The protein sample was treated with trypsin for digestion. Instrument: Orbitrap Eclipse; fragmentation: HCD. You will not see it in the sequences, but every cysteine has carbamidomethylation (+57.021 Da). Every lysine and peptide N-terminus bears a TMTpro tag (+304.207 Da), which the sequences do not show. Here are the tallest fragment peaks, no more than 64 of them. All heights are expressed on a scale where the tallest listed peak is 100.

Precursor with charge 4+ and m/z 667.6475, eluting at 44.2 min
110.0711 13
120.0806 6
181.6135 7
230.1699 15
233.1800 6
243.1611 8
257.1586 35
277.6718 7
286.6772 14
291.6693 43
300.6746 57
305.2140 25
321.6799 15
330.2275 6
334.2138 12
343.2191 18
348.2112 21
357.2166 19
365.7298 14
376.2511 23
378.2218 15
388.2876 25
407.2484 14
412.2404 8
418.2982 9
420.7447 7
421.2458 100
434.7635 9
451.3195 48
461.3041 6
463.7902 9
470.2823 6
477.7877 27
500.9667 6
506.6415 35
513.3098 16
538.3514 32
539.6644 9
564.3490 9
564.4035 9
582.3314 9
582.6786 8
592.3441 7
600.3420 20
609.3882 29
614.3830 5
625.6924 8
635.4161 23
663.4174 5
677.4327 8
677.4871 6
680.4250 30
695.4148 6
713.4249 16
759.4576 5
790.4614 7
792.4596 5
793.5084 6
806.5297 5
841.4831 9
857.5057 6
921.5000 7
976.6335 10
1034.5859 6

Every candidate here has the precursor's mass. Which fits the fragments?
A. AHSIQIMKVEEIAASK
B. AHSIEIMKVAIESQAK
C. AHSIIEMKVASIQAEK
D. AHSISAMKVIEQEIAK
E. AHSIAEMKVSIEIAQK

Candidate A, AHSIQIMKVEEIAASK. Matched b and y ions: 21 for A, 8 for B, 8 for C, 8 for D and 8 for E.

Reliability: confident
Labelled peaks: y1 (451.32) | y2 (538.35) | y3 (609.39) | y4 (680.43) | y5 (793.51) | y10++ (857.51) | b1 (376.25) | b2 (513.31) | b2++ (257.16) | b3 (600.34) | b3++ (300.67) | b4 (713.42) | b4++ (357.22) | b5 (841.48) | b5++ (421.25) | b6++ (477.79) | b8++ (759.46) | b8+++ (506.64) | b9+++ (539.66) | b10+++ (582.68) | b11+++ (625.69) | b3-H2O (582.33) | b3-H2O++ (291.67) | b4-H2O (695.41) | b4-H2O++ (348.21) | b5-H2O++ (412.24) | internal MK (564.35) | internal MKV (663.42) | internal IMK (677.43) | internal KVEE (790.46) | internal MKVE (792.46) | H immonium (110.07) | tag ion (305.21)